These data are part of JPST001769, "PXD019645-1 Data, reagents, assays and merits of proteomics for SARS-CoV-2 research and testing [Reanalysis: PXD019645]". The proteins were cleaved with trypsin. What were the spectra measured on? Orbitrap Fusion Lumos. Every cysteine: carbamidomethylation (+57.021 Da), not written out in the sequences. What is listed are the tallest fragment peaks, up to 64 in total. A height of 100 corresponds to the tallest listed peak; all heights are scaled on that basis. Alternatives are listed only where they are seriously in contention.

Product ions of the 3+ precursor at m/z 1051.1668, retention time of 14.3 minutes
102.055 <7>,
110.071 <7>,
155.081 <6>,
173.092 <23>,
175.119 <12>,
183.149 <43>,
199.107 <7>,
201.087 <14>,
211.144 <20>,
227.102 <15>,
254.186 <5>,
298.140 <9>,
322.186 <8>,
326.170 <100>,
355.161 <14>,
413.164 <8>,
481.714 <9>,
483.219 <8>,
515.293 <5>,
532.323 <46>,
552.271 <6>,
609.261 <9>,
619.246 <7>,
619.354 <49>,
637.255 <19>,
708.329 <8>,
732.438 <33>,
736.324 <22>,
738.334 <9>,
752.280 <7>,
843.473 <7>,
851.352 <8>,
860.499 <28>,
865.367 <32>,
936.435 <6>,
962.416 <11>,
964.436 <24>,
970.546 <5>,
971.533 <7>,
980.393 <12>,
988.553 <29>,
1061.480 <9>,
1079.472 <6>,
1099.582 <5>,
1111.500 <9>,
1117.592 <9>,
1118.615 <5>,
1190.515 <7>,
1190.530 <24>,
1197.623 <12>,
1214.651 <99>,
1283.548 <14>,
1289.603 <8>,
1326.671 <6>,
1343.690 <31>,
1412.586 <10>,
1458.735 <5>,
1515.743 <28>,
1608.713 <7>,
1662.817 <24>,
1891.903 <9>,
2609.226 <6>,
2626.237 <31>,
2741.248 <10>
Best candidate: AEPLDPEADSHVEVFGDEPEQQLSPIFR
Assignment confidence: 99%
Monoisotopic mass: 3150.4782 Da | Error: +0.1 ppm | Bonds covered: 16 of 27 | Measured neutral mass: 3150.479 Da | Order not shown by the fragments: A1-E2, P6-V14, G16-D17, P25-I26
Matched peaks:
Imm-E: 102.055
Imm-H: 110.071
a2: 173.092
y1: 175.119
int(PL-CO): 183.149
int(EP-CO): 199.107
b2: 201.087
int(PL): 211.144
int(EP): 227.102
b3: 298.140
y2: 322.186
int(PLD): 326.170
int(PEQ): 355.161
int(DPEA): 413.164
int(PEQQ): 483.219
y4-NH3: 515.293
y4: 532.323
y5: 619.354
int(PEADSH): 637.255
y6: 732.438
y7-NH3: 843.473
y7: 860.499
y8-H2O: 970.546
y8-NH3: 971.533
y8: 988.553
y9-H2O: 1099.582
y9: 1117.592
y10-NH3: 1197.623
y10: 1214.651
y11-NH3: 1326.671
y11: 1343.690
y13: 1515.743
y14: 1662.817
y23-NH3: 2609.226
y23: 2626.237
y24: 2741.248